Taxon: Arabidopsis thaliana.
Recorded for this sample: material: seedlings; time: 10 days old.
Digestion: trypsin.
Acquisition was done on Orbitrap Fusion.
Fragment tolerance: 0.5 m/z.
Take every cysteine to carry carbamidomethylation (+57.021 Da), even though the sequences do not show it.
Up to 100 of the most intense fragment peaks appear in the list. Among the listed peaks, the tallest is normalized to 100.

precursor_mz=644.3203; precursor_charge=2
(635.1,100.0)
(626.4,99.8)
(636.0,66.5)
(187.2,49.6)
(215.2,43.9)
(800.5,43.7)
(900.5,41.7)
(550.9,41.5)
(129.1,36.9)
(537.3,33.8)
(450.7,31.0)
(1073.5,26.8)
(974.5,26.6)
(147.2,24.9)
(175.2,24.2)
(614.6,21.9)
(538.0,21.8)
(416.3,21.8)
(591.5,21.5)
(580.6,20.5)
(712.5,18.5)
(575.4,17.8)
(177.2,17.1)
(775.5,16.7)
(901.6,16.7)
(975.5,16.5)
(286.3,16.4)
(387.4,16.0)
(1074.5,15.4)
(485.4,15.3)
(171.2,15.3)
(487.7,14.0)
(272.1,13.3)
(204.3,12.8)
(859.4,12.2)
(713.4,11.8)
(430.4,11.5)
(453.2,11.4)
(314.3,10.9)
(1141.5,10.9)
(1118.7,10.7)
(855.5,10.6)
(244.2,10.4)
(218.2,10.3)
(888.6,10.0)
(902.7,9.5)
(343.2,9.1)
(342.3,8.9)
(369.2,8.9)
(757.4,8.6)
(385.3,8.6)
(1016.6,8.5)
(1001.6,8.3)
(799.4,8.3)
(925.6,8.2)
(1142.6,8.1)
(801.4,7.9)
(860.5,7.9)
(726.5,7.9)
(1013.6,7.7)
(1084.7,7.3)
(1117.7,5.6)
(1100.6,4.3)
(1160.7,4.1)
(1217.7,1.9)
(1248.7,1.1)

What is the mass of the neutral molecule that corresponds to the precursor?
1286.626 Da, found by subtracting 1.00728 from the m/z and multiplying the difference by 2.

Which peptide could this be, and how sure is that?
* TLVDFHGNEAGK, 0.99

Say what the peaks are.
129.1 y1-H2O, 147.2 y1, 187.2 a2, 204.3 y2, 215.2 b2, 286.3 a3, 314.3 b3, 430.4 y8(2+), 487.7 y9(2+), 537.3 y10(2+), 575.4 y6, 635.1 prec-H2O(2+), 712.5 y7, 859.4 y8, 860.5 y8+i, 974.5 y9, 975.5 y9+i, 1013.6 b9, 1073.5 y10, 1074.5 y10+i, 1084.7 b10, 1141.5 b11, 1142.6 b11+i